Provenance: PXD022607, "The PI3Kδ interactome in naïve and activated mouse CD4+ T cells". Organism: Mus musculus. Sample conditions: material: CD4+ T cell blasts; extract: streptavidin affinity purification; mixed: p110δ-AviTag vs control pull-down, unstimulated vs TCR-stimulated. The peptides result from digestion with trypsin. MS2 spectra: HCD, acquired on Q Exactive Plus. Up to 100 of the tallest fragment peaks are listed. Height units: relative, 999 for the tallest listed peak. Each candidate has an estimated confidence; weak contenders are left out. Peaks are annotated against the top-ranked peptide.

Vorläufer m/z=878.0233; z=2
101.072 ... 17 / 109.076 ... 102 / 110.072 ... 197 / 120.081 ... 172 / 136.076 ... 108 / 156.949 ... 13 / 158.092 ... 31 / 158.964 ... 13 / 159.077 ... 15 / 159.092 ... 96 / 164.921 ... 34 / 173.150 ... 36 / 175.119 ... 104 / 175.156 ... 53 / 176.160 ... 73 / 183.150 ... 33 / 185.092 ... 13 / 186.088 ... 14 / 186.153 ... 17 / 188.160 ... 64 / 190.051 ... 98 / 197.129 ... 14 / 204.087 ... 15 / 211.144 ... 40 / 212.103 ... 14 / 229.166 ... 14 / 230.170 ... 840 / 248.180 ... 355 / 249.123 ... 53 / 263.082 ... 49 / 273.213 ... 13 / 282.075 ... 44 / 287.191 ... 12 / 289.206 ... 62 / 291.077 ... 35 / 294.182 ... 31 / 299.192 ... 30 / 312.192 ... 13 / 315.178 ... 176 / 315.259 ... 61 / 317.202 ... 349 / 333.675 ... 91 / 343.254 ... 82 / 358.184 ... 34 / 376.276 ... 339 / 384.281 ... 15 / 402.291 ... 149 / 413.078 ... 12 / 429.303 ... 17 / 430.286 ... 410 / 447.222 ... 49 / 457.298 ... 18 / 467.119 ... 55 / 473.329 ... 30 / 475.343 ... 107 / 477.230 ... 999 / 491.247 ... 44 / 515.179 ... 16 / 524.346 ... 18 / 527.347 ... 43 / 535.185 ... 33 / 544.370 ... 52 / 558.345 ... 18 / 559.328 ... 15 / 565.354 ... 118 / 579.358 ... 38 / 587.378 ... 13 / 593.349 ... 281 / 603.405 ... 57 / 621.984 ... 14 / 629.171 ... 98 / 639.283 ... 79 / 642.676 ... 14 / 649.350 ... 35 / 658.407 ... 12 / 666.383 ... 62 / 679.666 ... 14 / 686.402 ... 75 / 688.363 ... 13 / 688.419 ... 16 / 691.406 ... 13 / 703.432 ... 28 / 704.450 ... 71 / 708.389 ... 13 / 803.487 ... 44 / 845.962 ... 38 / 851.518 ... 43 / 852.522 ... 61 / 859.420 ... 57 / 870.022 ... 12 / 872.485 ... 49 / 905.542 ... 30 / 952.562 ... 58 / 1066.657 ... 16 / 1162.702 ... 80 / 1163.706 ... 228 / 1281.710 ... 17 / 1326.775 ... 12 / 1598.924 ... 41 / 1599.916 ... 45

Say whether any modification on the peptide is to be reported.
Reportable modification: yes; a TMT 6/10/11-plex tag on the N-terminus and a TMT 6/10/11-plex tag on K11.

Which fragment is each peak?
101.072 imm. Q, 120.081 imm. F, 136.076 imm. Y, 230.170 tag ion, 289.206 a1, 294.182 int. PLT-H2O, 312.192 int. PLT, 317.202 b1, 376.276 y1, 402.291 a2, 430.286 b2, 475.343 y2, 565.354 a3, 593.349 b3, 603.405 y3, 688.363 int. PLTFTQ, 704.450 y4, 803.487 b5, 851.518 y5, 952.562 y6, 1162.702 y8

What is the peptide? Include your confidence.
(+229.16)-SLYPLTFTQVK(+229.16) (confidence 99%)